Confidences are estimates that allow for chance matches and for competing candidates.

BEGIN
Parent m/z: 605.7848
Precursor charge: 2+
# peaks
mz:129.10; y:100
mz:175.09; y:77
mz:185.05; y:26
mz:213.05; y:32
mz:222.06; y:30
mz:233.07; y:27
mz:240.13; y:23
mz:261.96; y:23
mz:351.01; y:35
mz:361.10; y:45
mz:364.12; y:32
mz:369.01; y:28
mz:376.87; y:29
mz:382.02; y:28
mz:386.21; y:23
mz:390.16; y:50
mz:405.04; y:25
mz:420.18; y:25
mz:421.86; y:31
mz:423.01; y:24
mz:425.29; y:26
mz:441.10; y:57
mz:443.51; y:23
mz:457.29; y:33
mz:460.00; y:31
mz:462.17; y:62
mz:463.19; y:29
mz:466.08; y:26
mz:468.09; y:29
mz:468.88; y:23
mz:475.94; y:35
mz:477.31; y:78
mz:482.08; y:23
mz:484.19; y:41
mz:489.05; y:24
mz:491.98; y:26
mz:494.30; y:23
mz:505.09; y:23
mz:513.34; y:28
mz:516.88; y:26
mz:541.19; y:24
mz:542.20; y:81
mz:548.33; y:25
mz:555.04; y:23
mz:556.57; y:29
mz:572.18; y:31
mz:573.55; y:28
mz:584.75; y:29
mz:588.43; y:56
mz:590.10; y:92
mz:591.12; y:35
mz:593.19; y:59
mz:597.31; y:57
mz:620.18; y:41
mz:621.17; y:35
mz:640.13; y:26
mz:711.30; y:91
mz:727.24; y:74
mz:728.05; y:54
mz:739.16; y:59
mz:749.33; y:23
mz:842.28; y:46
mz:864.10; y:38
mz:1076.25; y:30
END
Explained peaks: y1 +R 175.09 | y2 +W 361.10 | y3 +T 462.17 | y4 +Q 590.10 | y5 +H 727.24 | y5^2+ 364.12 | y6 +D 842.28 | y6^2+ 421.86 | b2 +(-nh3)-QK 240.13 | b3 +E 369.01 | b4 +D 484.19 | b6 +HQ 749.33 | y8-H2O^2+ 541.19 | b2-H2O 222.06 | b3-H2O 351.01 | b4-H2O 466.08 | y4 isotope 591.12
Matches:
#1 (-nh3)-QKEDHQTWR | firm
Molecular formula: C52H75N17O17 | Mass error: +2.0 ppm | Cleavages seen: 7 of 8 | Protein: Solute carrier family 12 member 5 (Slc12a5, Q63633) | Measured neutral mass: 1209.555 Da | Order not shown by the fragments: Q1-K2

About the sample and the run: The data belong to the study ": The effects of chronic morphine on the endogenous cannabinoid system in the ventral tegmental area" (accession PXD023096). Origin (species): Rattus norvegicus. Sample conditions: strain: Sprague Dawley; material: ventral tegmental area tissue; extract: RIPA lysate, SDS-PAGE in-gel trypsin digest. Spectrometer: Orbitrap Fusion Lumos. The fragment scans are low resolution (about ±0.5 m/z).